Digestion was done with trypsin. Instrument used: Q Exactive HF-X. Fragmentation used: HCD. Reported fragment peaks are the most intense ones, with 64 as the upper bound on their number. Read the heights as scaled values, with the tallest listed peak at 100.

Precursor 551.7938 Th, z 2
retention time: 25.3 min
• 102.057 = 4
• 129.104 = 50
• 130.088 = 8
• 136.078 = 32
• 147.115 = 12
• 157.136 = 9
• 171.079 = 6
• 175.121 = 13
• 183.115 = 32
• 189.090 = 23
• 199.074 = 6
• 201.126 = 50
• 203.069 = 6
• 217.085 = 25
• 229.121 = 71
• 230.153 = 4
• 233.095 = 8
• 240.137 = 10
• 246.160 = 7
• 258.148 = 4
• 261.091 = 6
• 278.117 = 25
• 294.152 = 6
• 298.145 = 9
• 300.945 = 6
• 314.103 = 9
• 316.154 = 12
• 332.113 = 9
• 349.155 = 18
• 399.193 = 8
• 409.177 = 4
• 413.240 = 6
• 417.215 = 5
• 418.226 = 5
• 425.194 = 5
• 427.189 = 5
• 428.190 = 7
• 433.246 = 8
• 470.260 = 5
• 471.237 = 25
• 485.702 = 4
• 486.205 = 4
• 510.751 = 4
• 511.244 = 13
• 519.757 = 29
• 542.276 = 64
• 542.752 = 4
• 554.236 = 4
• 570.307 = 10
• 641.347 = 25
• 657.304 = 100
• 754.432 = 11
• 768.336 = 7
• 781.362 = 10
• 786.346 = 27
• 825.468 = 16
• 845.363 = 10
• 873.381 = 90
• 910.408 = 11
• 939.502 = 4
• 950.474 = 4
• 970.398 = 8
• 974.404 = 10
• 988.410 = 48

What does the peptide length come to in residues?
Residue count: 11.

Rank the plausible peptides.
- YNAIAHGTGAK - 99%

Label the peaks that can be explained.
- y1-H2O, 129.104
- y1-NH3, 130.088
- immonium Y, 136.078
- y1, 147.115
- y2-NH3, 201.126
- y3-NH3, 258.148
- b2-NH3, 261.091
- b2, 278.117
- b3, 349.155
- y9^2, 413.240
- y5, 433.246
- y10^2, 470.260
- y6, 570.307
- y7, 641.347
- y8, 754.432
- y9, 825.468

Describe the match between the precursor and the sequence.
Computed m/z 551.7856, giving +14.8 ppm error.

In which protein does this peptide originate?
2,3-bisphosphoglycerate-independent phosphoglycerate mutase (gpmI, A0AAW9K1F3, Carnobacterium maltaromaticum), residues 202 to 212.